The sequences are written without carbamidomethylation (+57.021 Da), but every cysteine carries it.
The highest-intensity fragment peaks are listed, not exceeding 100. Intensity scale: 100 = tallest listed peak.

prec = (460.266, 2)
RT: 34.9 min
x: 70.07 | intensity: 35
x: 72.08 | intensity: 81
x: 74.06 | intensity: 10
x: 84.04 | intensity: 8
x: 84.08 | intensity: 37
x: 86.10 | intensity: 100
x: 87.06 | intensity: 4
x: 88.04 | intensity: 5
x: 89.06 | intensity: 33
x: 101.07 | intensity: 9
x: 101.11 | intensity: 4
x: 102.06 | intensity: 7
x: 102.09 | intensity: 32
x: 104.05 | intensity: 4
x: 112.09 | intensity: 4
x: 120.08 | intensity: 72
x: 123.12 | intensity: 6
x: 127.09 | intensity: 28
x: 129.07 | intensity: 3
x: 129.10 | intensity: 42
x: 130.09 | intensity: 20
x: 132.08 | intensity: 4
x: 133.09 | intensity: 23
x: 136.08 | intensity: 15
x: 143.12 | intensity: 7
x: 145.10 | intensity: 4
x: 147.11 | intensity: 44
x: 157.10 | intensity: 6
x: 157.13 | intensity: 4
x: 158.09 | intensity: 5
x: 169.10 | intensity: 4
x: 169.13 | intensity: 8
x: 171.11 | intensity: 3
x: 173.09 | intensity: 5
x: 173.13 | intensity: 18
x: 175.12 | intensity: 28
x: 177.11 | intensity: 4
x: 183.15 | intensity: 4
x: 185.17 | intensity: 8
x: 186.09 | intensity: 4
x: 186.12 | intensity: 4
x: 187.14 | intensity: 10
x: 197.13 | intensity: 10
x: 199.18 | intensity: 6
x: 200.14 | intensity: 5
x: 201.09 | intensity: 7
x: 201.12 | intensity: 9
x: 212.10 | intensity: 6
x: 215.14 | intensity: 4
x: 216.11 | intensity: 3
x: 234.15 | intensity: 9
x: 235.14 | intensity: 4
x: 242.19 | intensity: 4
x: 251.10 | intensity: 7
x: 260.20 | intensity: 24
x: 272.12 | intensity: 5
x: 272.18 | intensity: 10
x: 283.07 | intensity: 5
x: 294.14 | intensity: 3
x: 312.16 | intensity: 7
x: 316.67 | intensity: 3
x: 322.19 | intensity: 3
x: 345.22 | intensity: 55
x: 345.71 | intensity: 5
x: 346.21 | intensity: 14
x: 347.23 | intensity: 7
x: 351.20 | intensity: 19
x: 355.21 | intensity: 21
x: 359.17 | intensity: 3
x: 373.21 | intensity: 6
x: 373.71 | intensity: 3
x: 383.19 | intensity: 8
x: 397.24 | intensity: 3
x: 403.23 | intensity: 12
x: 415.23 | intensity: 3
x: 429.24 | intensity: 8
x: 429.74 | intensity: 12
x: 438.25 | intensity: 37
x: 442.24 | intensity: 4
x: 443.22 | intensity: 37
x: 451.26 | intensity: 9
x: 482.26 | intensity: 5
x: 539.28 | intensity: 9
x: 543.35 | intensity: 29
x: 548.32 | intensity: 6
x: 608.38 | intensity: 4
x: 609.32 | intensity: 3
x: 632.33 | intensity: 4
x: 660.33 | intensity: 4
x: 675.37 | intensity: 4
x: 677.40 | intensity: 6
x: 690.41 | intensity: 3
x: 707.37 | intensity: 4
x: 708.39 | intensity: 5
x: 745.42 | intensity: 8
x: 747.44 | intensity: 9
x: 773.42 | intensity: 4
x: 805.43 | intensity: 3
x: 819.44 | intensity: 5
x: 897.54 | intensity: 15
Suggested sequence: KEK[Carbamyl]SGSLK [very low, 20%]; K[Carbamyl]EKSGSLK [very low, 5%]
What each peak is (best match):
84.04 imm E-H2O
84.08 imm K-NH3
86.10 imm L/I
101.11 a1
102.06 imm E
129.10 y1-H2O
130.09 y1-NH3
147.11 y1
242.19 y2-H2O
260.20 y2
347.23 y3
429.24 b3
451.26 p-H2O^2
632.33 a6
660.33 b6
745.42 a7
773.42 b7

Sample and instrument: The sample was obtained from Homo sapiens. Recorded for this sample: treatment: bait: biotinylated LINC00955 RNA probe. Proteins were cut into peptides with trypsin. Spectra were recorded on Q Exactive HF using HCD fragmentation.